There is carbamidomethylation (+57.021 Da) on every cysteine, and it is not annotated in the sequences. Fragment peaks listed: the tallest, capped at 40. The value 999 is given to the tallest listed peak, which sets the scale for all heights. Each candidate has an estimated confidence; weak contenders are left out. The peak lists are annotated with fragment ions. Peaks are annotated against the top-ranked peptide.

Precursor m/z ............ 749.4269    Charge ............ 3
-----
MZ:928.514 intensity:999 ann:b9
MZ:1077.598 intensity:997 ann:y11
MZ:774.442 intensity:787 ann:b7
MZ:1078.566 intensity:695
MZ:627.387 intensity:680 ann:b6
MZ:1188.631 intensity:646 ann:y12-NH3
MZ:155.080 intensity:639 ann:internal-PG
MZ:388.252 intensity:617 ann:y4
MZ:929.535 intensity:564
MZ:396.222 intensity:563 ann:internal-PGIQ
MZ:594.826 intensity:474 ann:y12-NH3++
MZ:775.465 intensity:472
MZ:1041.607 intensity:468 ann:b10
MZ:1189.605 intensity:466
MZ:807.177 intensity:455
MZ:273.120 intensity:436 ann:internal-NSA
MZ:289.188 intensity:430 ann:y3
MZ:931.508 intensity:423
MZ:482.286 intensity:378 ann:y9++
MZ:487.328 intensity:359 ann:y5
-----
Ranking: {"KINSAIFPGIQGGPLEHVVAAK": "high, 90%"}
Modified residues: none
Elemental formula: C103H168N28O28
Monoisotopic mass: 2245.2583 Da
Cleavages seen: 9 of 21
From protein: Serine hydroxymethyltransferase (glyA, Q04KR0)
Measured neutral mass: 2245.259 Da
Order not fixed by the main ion series: K1-I6, P8-G9, P14-H17, A20-K22

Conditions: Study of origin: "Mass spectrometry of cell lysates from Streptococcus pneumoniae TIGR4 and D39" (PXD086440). Organisms in this study: Streptococcus pneumoniae TIGR4 and Streptococcus pneumoniae D39. Cell lysates of Streptococcus pneumoniae strains TIGR4, a TIGR4 prp deletion mutant and D39 were fractionated by size-exclusion chromatography to identify an unknown protease. Protein bands from SDS-PAGE of the collected fractions were excised and identified by LC-MS/MS. Conditions of this sample: strain: D39; genotype: wild type; material: cell lysate; extract: size-exclusion fractions 4-5, >10 kDa, SDS-PAGE band. The peptides result from digestion with trypsin. The experiment used Q Exactive HF as its mass spectrometer.